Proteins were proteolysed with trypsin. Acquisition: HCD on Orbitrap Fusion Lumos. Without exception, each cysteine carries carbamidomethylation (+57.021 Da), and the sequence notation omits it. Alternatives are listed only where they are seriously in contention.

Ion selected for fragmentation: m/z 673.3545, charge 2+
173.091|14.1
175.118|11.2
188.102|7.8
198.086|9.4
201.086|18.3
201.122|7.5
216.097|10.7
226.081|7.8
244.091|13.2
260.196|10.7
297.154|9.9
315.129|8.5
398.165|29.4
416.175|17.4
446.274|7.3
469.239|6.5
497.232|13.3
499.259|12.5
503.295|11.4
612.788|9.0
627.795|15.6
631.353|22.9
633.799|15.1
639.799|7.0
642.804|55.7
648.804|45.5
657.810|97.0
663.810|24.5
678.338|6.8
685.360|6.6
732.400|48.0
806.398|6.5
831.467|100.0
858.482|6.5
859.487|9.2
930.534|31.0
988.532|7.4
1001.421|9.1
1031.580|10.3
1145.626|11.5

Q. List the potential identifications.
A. AENTVVTGAGWLK (very strong)

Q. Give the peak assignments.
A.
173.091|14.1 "a2"
175.118|11.2 "?"
188.102|7.8 "internal NT-CO"
198.086|9.4 "internal NT-H2O"
201.086|18.3 "b2"
201.122|7.5 "internal TV"
216.097|10.7 "internal NT"
226.081|7.8 "internal EN-H2O"
244.091|13.2 "internal EN"
260.196|10.7 "y2"
297.154|9.9 "?"
315.129|8.5 "b3"
398.165|29.4 "b4-H2O"
416.175|17.4 "b4"
446.274|7.3 "y3"
469.239|6.5 "?"
497.232|13.3 "b5-H2O"
499.259|12.5 "?"
503.295|11.4 "y4"
612.788|9.0 "?"
627.795|15.6 "?"
631.353|22.9 "y6"
633.799|15.1 "?"
639.799|7.0 "?"
642.804|55.7 "?"
648.804|45.5 "?"
657.810|97.0 "?"
663.810|24.5 "?"
678.338|6.8 "?"
685.360|6.6 "?"
732.400|48.0 "y7"
806.398|6.5 "?"
831.467|100.0 "y8"
858.482|6.5 "?"
859.487|9.2 "?"
930.534|31.0 "y9"
988.532|7.4 "?"
1001.421|9.1 "?"
1031.580|10.3 "y10"
1145.626|11.5 "y11"